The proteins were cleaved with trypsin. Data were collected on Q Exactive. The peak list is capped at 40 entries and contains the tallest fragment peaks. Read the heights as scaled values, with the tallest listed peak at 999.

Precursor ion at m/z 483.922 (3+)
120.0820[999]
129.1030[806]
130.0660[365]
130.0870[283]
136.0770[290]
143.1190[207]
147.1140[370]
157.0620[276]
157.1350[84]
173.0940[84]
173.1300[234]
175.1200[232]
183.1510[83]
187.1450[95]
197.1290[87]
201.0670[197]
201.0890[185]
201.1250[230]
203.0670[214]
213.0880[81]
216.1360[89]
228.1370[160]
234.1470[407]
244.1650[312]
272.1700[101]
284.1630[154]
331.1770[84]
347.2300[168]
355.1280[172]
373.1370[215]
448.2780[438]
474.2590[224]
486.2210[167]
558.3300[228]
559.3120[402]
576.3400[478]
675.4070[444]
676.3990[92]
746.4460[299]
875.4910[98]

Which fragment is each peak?
147.1140 [y1], 234.1470 [y2], 347.2300 [y3], 448.2780 [y4], 576.3400 [y5], 675.4070 [y6], 746.4460 [y7], 875.4910 [y8], 203.0670 [b2], 129.1030 [y1-H2O], 130.0870 [y1-NH3], 216.1360 [y2-H2O], 558.3300 [y5-H2O], 559.3120 [y5-NH3], 373.1370 [b4-H2O], 486.2210 [b5-H2O], 173.0940 [internal AE-CO], 173.1300 [internal SL-CO], 201.0890 [internal AE], 201.1250 [internal SL], 228.1370 [internal VQ]

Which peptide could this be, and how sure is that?
SDTSLAEAVQTLSK, 0.99

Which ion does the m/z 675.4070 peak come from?
Ion y6 is the peak at m/z 675.4070: the last 6 residues (VQTLSK), charge 1+.